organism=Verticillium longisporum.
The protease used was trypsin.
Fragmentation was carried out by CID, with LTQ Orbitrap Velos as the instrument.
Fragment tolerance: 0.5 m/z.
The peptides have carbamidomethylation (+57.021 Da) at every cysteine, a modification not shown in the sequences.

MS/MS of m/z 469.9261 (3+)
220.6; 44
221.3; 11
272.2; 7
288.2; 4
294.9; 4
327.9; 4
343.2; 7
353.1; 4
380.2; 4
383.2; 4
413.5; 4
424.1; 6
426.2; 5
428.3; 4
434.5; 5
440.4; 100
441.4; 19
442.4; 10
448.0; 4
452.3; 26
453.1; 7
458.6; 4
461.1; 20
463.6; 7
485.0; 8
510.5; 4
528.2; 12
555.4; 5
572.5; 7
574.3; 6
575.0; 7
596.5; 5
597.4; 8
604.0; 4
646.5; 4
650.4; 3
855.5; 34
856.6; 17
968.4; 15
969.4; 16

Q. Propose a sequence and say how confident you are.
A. LFGPLPDDLPAPR (confidence 0.99)

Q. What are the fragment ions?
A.
220.6	y4²⁺
272.2	y2
343.2	y3
383.2	y7-H2O²⁺
428.3	b8²⁺
440.4	y4
441.4	y4 M+1
485.0	b9²⁺
574.3	y11²⁺
650.4	y6-H2O
855.5	b8
856.6	b8 M+1
968.4	b9

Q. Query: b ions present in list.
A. b8 and b9.

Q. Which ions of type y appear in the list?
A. y2, y3, y4 and y11.

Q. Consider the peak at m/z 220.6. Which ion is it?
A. The peak at m/z 220.6 comes from y4²⁺, that is, the last 4 residues (PAPR), charge 2+.